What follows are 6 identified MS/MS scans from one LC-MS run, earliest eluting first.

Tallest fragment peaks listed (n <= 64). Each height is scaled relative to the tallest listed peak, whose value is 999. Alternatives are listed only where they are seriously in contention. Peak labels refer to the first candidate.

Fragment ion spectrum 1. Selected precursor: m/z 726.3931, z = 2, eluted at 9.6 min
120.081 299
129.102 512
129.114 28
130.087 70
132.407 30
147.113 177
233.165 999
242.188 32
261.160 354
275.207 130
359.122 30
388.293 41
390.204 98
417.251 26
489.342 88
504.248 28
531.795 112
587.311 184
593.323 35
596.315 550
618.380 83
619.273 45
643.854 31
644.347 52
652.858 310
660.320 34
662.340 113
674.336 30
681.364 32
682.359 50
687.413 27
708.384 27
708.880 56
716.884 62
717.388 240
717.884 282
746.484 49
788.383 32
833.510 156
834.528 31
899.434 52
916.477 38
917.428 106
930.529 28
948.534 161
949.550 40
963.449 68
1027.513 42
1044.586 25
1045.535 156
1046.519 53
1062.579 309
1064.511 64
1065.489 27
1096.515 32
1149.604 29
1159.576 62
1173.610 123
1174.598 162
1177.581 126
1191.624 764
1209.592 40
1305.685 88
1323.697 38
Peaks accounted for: immonium F 120.081, y1-H2O 129.102, y1-NH3 130.087, y1 147.113, a2 233.165, int LK 242.188, b2 261.160, y2 275.207, int END 359.122, y3 388.293, b3 390.204, y4 489.342, b4 504.248, y9 2+ 531.795, y10-H2O 2+ 587.311, y10 2+ 596.315, y5 618.380, b5 619.273, y11-H2O 2+ 643.854, y11-NH3 2+ 644.347, y11 2+ 652.858, p-H2O 2+ 717.388, p-NH3 2+ 717.884, y6 746.484, y7 833.510, y8-H2O 930.529, y8 948.534, b8 963.449, y9 1062.579, b10-H2O 1159.576, y10-H2O 1173.610, y10-NH3 1174.598, b10 1177.581, y10 1191.624, b11 1305.685
Match: FIENDSKETLKK, 0.99
Modified residues: none
Calculated mass: 1450.7668 Da
Error: +3.4 ppm
Explained intensity: 83%
Bond coverage: 11 of 11
Order not fixed by the main ion series: none

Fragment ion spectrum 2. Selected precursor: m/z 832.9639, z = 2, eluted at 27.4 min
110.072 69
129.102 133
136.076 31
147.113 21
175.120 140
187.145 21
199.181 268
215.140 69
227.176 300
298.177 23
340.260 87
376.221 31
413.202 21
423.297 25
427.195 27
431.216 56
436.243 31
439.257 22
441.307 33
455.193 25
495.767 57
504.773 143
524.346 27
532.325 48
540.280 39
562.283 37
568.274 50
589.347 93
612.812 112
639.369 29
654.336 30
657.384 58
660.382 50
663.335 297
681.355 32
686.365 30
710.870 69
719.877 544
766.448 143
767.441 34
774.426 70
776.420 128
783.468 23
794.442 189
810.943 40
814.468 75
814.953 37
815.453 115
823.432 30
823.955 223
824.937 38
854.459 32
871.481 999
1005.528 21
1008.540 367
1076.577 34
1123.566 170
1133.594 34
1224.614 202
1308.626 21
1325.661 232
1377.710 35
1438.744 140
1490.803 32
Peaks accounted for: immonium H 110.072, y1 175.120, int LT-CO 187.145, a2 199.181, int LT 215.140, b2 227.176, b3 340.260, b4-H2O 423.297, int LTTD 431.216, y8 2+ 436.243, b4 441.307, int TTDH 455.193, y9 2+ 504.773, b5-H2O 524.346, y4 532.325, y10 2+ 562.283, y5 589.347, y11 2+ 612.812, b6-H2O 639.369, y12-H2O 2+ 654.336, b6 657.384, y6 660.382, y12 2+ 663.335, y13-H2O 2+ 710.870, y13 2+ 719.877, a7 766.448, y7 774.426, y14 2+ 776.420, b7 794.442, p-H2O 2+ 823.955, y8-NH3 854.459, y8 871.481, y9 1008.540, b10 1076.577, y10 1123.566, b11 1133.594, y11 1224.614, y12-NH3 1308.626, y12 1325.661, b13 1377.710, y13 1438.744, b14 1490.803
Match: LILTTDHPNAGPFIR, 0.99
Modified residues: none
Calculated mass: 1663.9046 Da
Error: +5.2 ppm
Explained intensity: 86%
Bond coverage: 13 of 14
Order not fixed by the main ion series: P12-F13

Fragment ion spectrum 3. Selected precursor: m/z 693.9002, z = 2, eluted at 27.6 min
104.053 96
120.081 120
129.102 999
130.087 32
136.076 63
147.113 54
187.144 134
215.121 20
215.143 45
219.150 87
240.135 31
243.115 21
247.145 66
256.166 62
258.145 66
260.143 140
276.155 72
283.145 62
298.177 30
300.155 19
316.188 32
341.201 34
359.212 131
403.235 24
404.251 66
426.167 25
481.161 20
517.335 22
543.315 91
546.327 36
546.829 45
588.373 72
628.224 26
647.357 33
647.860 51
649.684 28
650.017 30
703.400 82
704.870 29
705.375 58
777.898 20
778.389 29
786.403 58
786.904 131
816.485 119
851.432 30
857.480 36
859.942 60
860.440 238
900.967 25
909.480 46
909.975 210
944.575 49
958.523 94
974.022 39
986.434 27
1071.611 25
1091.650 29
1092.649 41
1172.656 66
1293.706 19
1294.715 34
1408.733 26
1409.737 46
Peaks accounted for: y1-H2O 129.102, y1-NH3 130.087, y1 147.113, a2 187.144, b2 215.143, b3-H2O 298.177, b3 316.188, y5 543.315, y8 857.480, y9 958.523, y10 1071.611, y11 1172.656
Match: TITITSNIPEGIK, 0.90
Modified residues: none
Calculated mass: 1385.7766 Da
Error: +6.7 ppm
Explained intensity: 35%
Bond coverage: 6 of 12
Order not fixed by the main ion series: T1-I2, S6-I8, P9-I12
Probably mixed in: MKVFYDSDFKLDALKEK [z=3] - b2 260.143, y2 276.155, b3 359.212, y3 404.251, y4 517.335, y5 588.373, y6 703.400, y7 816.485, y8 944.575, b8 986.434, y9 1091.650, y11 1293.706, y12 1408.733

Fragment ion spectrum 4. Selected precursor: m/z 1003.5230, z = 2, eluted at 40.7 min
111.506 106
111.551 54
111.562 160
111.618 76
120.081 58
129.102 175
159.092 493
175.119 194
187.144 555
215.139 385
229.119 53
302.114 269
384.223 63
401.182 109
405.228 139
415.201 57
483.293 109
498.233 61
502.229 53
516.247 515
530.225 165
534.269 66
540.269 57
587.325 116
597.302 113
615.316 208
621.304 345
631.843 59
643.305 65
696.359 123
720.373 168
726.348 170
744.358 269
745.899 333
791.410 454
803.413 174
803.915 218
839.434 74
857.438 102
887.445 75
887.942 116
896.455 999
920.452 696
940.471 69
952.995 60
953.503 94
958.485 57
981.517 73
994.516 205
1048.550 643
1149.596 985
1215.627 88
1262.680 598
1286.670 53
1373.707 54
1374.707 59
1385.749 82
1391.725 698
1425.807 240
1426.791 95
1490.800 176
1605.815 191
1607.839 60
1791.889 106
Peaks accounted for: immonium W 159.092, y1 175.119, a2 187.144, b2 215.139, int VE 229.119, int WD 302.114, int WDV 401.182, y3 405.228, int IWD 415.201, b4-H2O 498.233, b4 516.247, int WDVE 530.225, y4 534.269, b5-H2O 597.302, b5 615.316, y5 621.304, y11 2+ 631.843, y12 2+ 696.359, y6 720.373, b6-H2O 726.348, b6 744.358, y13 2+ 745.899, y7 791.410, y14 2+ 803.413, y14 2+ 13C 803.915, b7-H2O 839.434, b7 857.438, y15-H2O 2+ 887.445, y15-NH3 2+ 887.942, y15 2+ 896.455, y8 920.452, b8-H2O 940.471, y16 2+ 952.995, y16 2+ 13C 953.503, b8 958.485, p-H2O 2+ 994.516, y9 1048.550, y10 1149.596, b10 1215.627, y11 1262.680, b11 1286.670, y12-H2O 1373.707, y12-NH3 1374.707, y12 1391.725, y13 1490.800, y14 1605.815, y15 1791.889
Match: TIWDVELTKEAVSEMVR, 0.99
Modified residues: none
Calculated mass: 2005.0190 Da
Error: +6.2 ppm
Explained intensity: 88%
Bond coverage: 15 of 16
Order not fixed by the main ion series: M15-V16

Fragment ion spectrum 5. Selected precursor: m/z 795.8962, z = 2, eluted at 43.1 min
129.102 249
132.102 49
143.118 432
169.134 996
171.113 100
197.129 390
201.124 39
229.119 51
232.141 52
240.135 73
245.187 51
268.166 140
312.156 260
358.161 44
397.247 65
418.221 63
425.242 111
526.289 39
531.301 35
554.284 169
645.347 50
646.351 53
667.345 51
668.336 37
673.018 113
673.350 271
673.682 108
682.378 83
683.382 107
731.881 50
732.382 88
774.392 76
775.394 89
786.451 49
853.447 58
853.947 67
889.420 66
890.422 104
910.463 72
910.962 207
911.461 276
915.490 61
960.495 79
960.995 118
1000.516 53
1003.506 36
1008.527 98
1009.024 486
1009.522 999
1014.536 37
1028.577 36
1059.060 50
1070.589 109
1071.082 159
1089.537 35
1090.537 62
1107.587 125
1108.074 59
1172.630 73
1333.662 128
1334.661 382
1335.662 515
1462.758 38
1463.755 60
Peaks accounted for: y7 786.451, y8 915.490, y9 1028.577, y11 1172.630
Match: ADTMGSLEALANELR, 0.90
Modified residues: none
Calculated mass: 1589.7719 Da
Error: +3.7 ppm
Explained intensity: 2%
Bond coverage: 4 of 14
Order not fixed by the main ion series: A1-M4, G5-S6, A9-R15
Probably mixed in: GIPVPVDLEKPFSIDENLWGR [z=3] - b2 171.113, y2 232.141, b3 268.166, y3 418.221, y4 531.301, y5 645.347, y6 774.392, y7 889.420, y9 1089.537, y11 1333.662

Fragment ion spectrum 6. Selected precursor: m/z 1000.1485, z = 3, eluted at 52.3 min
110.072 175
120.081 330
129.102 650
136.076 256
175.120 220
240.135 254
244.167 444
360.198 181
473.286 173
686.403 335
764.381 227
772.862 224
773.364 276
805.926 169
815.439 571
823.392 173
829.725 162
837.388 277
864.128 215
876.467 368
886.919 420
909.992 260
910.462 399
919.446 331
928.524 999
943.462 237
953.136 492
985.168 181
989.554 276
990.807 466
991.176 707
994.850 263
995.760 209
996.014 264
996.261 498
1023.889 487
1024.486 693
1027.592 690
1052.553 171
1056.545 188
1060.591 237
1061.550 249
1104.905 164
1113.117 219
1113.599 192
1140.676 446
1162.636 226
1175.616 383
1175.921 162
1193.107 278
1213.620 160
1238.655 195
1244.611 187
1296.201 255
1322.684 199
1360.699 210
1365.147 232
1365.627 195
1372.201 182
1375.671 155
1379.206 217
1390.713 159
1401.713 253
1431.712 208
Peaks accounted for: immonium F 120.081, immonium Y 136.076, y1 175.120, y7 876.467, y8 989.554, y9 1060.591, y10 1175.616, y11 1322.684, y24 2+ 1375.671
Match: TFGDTRTTYNFAEATFDALNNLNFVR, 0.90
Modified residues: none
Calculated mass: 2997.4257 Da
Error: -0.7 ppm
Explained intensity: 13%
Bond coverage: 7 of 25
Order not fixed by the main ion series: T1-F2, G3-T15, N20-V25

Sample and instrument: Species in the dataset: Nitratidesulfovibrio vulgaris str. Hildenborough and Methanococcus maripaludis S2. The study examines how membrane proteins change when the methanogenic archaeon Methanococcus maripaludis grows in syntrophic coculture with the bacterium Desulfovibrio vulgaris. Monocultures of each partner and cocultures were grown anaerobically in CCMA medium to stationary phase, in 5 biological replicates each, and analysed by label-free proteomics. Experimental condition: treatment: monoculture; material: whole cells; medium: CCMA medium, anaerobic, 37 °C; time: stationary phase. The proteins had been digested by trypsin. Tandem mass spectra were obtained on Orbitrap Exploris 480 by means of HCD fragmentation.